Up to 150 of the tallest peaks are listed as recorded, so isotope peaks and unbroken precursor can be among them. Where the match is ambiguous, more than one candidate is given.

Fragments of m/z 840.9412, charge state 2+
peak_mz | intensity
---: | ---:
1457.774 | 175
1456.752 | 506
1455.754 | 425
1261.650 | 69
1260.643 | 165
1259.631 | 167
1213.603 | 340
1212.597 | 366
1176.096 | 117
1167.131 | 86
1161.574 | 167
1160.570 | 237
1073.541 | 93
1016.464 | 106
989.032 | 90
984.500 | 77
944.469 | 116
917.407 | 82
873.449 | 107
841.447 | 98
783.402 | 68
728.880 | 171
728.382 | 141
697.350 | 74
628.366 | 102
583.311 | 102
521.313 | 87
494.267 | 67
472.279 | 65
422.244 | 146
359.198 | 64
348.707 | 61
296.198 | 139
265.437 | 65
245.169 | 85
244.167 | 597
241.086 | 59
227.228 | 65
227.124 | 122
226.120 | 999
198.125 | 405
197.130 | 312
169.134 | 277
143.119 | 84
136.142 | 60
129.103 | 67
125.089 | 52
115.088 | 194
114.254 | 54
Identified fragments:
y2: 244.167
y3: 359.198
y4: 472.279
y6: 628.366
y8: 873.449
y9: 944.469
y10: 1073.541
y11: 1160.570
y12: 1259.631
y14: 1455.754
y14++: 728.382
b2: 226.120
b4: 422.244
b5: 521.313
y1-H2O: 129.103
y15-H2O++: 783.402
a2: 198.125
int. PV-CO: 169.134
int. PV: 197.130
int. PVV: 296.198
int. PVVSEA: 583.311
b2 isotope: 227.124
y2 isotope: 245.169
y14++ isotope: 728.880
y11 isotope: 1161.574
y12 isotope: 1260.643
y12 2nd isotope: 1261.650
y14 isotope: 1456.752
Suggested sequence: PQPVVSEANMGVLDPK (99%)
Elemental formula: C73H121N19O24S
Theoretical neutral mass: 1679.8553 Da
Mass error: +7.5 ppm
Intensity explained: 72%
From protein: Carbon monoxide dehydrogenase (SAMN02745219_00981, A0A1M6DNC7)
Residues: 260-275
Peptide ends: one end was not made by the enzyme
Stretches of unproven order: P1-Q2, P3-V4, N9-M10, G11-V12, P15-K16

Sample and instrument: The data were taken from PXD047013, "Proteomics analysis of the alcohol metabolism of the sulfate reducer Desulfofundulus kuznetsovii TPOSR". Organism(s): Desulfofundulus sp. TPOSR. Sample details: strain: TPOSR (DSM 110707); genome: GCF_011393055.1; material: cells; time: mid-exponential phase. The digesting enzyme was trypsin. Measured on Orbitrap Exploris 480 (HCD).